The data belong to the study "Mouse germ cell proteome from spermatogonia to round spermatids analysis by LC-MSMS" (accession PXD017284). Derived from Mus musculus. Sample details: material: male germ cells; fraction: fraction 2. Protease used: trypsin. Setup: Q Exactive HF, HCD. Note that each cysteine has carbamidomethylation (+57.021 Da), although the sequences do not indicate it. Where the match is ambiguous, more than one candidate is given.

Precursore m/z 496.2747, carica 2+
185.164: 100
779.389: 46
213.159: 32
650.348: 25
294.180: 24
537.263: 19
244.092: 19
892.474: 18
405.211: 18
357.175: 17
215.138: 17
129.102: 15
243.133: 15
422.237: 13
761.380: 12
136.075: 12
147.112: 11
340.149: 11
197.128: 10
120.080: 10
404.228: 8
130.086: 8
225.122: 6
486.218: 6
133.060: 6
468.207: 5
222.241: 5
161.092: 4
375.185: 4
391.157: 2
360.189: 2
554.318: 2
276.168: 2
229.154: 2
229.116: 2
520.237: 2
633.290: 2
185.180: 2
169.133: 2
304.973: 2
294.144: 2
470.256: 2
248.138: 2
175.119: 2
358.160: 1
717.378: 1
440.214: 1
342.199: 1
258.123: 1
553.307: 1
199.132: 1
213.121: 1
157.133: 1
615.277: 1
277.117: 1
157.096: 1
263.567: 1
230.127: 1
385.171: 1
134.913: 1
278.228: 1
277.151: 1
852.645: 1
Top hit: VLELDQFK - very strong, 99%
Modifications: none
Intensity explained: 85%
Bonds covered: 7 of 7
Organism: Mus musculus
Identified fragments:
185.164: 100 "a2+"
779.389: 46 "y6+"
213.159: 32 "b2+"
650.348: 25 "y5+"
294.180: 24 "y2+"
537.263: 19 "y4+"
244.092: 19 "internal-DQ"
892.474: 18 "y7+"
405.211: 18 "y3-NH3+"
357.175: 17 "internal-LDQ"
215.138: 17 "internal-LE-CO"
129.102: 15 "y1-H2O+"
243.133: 15 "internal-LE"
422.237: 13 "y3+"
761.380: 12 "y6-H2O+"
136.075: 12 "?"
147.112: 11 "y1+"
340.149: 11 "internal-ELD-H2O"
197.128: 10 "?"
120.080: 10 "imm. F"
404.228: 8 "y3-H2O+"
130.086: 8 "y1-NH3+"
225.122: 6 "internal-LE-H2O"
486.218: 6 "internal-ELDQ"
133.060: 6 "?"
468.207: 5 "?"
222.241: 5 "?"
161.092: 4 "?"
375.185: 4 "?"
391.157: 2 "internal-DQF"
360.189: 2 "?"
554.318: 2 "?"
276.168: 2 "y2-H2O+"
229.154: 2 "?"
229.116: 2 "internal-LD"
520.237: 2 "y4-NH3+"
633.290: 2 "?"
185.180: 2 "?"
169.133: 2 "?"
304.973: 2 "?"
294.144: 2 "?"
470.256: 2 "?"
248.138: 2 "?"
175.119: 2 "?"
358.160: 1 "internal-ELD"
717.378: 1 "?"
440.214: 1 "?"
342.199: 1 "b3+"
258.123: 1 "?"
553.307: 1 "?"
199.132: 1 "?"
213.121: 1 "?"
157.133: 1 "?"
615.277: 1 "?"
277.117: 1 "?"
157.096: 1 "?"
263.567: 1 "?"
230.127: 1 "?"
385.171: 1 "?"
134.913: 1 "?"
278.228: 1 "?"
277.151: 1 "y2-NH3+"
852.645: 1 "?"